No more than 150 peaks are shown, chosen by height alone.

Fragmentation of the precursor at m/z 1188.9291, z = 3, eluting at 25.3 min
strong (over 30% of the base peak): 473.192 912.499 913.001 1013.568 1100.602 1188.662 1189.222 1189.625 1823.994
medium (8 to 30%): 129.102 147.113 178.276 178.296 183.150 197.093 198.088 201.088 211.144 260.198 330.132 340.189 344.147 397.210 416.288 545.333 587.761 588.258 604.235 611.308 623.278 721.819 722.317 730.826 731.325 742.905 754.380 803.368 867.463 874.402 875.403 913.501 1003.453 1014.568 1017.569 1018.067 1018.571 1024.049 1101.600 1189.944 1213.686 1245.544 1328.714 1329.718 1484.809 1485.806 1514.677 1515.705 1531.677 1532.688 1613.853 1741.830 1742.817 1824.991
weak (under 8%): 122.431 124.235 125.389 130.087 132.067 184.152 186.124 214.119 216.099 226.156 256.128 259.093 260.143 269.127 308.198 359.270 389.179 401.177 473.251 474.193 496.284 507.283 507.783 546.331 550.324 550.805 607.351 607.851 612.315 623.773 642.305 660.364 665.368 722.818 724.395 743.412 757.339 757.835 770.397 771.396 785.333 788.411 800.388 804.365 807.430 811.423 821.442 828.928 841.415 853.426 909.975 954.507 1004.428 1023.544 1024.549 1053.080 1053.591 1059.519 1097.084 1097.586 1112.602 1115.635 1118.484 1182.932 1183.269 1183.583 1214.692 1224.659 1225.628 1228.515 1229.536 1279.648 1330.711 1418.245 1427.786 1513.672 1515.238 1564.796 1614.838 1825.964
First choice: [Acetyl]-TAEEMKAAENGAQSAPLPLEGVDISPKQDEGVLK [99%]
Modifications: acetylation on the N-terminus
Formula: C152H250N40O56S
Backbone bonds with an ion: 26 of 33
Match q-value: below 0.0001
Stretches of unproven order: T1-E3, K6-A7, Q13-S14, P16-L17, P18-L19, P26-K27
Labelled peaks: 129.102 -> y1-H2O, 130.087 -> y1-NH3, 147.113 -> y1, 183.150 -> int(PL-CO), 184.152 -> int(PL-CO) 13C, 197.093 -> b2-H2O, 198.088 -> int(QS-H2O), 201.088 -> int(AE), 211.144 -> int(PL), 216.099 -> int(QS), 226.156 -> int(PK), 259.093 -> int(EE), 260.143 -> int(MK), 260.198 -> y2, 308.198 -> int(PLP), 330.132 -> int(AEE), 340.189 -> int(PLE), 344.147 -> b3, 359.270 -> y3, 397.210 -> int(PLEG), 416.288 -> y4, 473.192 -> b4, 474.193 -> b4 13C, 507.283 -> y9++, 507.783 -> y9++ 13C, 545.333 -> y5, 546.331 -> y5 13C, 550.324 -> int(PLPLE), 550.805 -> y10++, 587.761 -> b11++, 588.258 -> b11++ 13C, 604.235 -> b5, 607.351 -> y11++, 607.851 -> y11++ 13C, 611.308 -> int(PLEGVD), 612.315 -> int(PLEGVD) 13C, 623.278 -> b12++, 660.364 -> y6, 721.819 -> b14-H2O++, 722.317 -> b14-NH3++, 722.818 -> b14-NH3++ 13C, 730.826 -> b14++, 731.325 -> b14++ 13C, 742.905 -> y14++, 743.412 -> y14++ 13C, 757.339 -> b15-H2O++, 757.835 -> b15-H2O++ 13C, 788.411 -> y7, 803.368 -> b7, 804.365 -> b7 13C, 807.430 -> y15++, 874.402 -> b8, 875.403 -> b8 13C, 912.499 -> y17++, 913.001 -> y17++ 13C, 913.501 -> y17++ 13C2, 1003.453 -> b9, 1013.568 -> y9, 1014.568 -> y9 13C, 1017.569 -> y19++, 1018.067 -> y19++ 13C, 1018.571 -> y19++ 13C2, 1053.080 -> y20++, 1100.602 -> y10, 1101.600 -> y10 13C, 1182.932 -> precursor-H2O+++, 1183.269 -> precursor-H2O+++ 13C, 1213.686 -> y11, 1214.692 -> y11 13C, 1224.659 -> y24++, 1228.515 -> b12-NH3, 1245.544 -> b12, 1328.714 -> y12, 1329.718 -> y12 13C, 1330.711 -> y12 13C2, 1427.786 -> y13, 1484.809 -> y14, 1485.806 -> y14 13C, 1513.672 -> b15-H2O, 1514.677 -> b15-H2O 13C, 1531.677 -> b15, 1532.688 -> b15 13C, 1613.853 -> y15, 1741.830 -> b17, 1823.994 -> y17, 1824.991 -> y17 13C

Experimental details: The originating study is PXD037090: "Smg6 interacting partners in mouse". Origin (species): Mus musculus. Experimental condition: material: chromatoid body from testis; genotype: control (Smg6 floxed, Ngn3-Cre negative); extract: DDX4 immunoprecipitation (chromatoid body isolation). Enzymatic digestion was performed using trypsin. Instrument: LTQ Orbitrap Elite, HCD.